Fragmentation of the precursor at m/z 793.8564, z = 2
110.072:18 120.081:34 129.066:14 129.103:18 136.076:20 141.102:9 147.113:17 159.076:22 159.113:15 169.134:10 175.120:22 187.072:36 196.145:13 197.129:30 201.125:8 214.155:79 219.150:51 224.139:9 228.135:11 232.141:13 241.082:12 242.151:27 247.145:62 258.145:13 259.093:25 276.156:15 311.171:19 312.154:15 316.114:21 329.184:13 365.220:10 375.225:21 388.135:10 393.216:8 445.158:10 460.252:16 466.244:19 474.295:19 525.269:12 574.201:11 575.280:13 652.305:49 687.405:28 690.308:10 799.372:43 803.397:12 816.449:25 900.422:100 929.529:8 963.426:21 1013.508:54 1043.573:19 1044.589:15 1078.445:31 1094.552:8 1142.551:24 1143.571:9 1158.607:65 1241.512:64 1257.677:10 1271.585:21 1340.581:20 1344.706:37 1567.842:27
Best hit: DAEEEITFGEYAGR
How sure: 90%
Mass error: +5.4 ppm; Bond coverage: 10 of 13; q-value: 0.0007; Protein match: Transcription termination/antitermination protein NusA (nusA, A0ABY3Z2B0)
Explained peaks:
900.422,y8
1013.508,y9
652.305,y6
799.372,y7
187.072,b2
120.081,imm(F)
1142.551,y10
159.076,a2
175.120,y1
316.114,b3
1271.585,y11
136.076,imm(Y)
466.244,y4
232.141,y2
574.201,b5
445.158,b4
388.135,EEE internal

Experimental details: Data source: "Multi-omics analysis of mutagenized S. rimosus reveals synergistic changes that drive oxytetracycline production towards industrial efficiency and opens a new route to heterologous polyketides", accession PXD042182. Biological source: Streptomyces rimosus subsp. rimosus. Sample conditions: material: cells. Protease for the digest: trypsin. MS/MS acquired on Q Exactive HF. Note that fragments of known charge are reported as if singly charged.